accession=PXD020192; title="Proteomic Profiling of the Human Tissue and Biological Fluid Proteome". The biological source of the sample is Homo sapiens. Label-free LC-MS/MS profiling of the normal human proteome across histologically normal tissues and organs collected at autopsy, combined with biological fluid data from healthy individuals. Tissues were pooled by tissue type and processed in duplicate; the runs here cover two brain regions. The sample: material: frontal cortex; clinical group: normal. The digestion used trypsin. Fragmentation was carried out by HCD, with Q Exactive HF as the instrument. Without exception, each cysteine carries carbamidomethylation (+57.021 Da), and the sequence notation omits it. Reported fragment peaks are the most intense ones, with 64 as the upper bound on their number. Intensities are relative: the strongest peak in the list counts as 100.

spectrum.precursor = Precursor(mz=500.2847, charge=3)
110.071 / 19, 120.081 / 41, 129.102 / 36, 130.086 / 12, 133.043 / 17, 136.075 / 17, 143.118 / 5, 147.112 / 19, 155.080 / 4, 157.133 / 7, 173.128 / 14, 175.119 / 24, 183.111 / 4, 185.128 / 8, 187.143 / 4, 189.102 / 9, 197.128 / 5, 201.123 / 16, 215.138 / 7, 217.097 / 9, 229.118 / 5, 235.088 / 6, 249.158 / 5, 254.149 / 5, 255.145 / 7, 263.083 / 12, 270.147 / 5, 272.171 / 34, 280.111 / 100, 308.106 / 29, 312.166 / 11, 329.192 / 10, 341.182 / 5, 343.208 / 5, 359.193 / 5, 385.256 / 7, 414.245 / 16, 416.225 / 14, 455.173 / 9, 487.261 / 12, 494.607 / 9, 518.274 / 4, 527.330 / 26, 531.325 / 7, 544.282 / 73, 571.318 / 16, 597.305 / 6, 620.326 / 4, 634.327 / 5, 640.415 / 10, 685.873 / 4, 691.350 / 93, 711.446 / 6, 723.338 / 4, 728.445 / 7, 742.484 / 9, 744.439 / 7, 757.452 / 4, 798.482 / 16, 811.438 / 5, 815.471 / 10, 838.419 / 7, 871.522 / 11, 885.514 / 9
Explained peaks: y1+ +K = 147.112 | y11++ = 685.873 | b4+ = 527.330 | b10++ = 620.326 | y1-H2O+ = 129.102 | y1-NH3+ = 130.086 | p-NH3+++ = 494.607 | immonium H = 110.071 | immonium F = 120.081
Sequences that fit:
  KIREEIEHFGIK (0.90)
Modified residues: none; Theoretical neutral mass: 1497.8304 Da; Mass error: +1.3 ppm; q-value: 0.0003; Species: Homo sapiens; Measured neutral mass: 1497.832 Da; Order not fixed by the main ion series: I2-E4, E5-G10
Probable co-eluting peptide: LSSAIIAAPR [z=2] - y1+ = 175.119 | b2+ = 201.123 | y2+ = 272.171 | y3+ = 343.208 | b4+ = 359.193 | y4+ = 414.245 | y6+ = 640.415 | y7+ = 711.446 | y8+ = 798.482 | y9+ = 885.514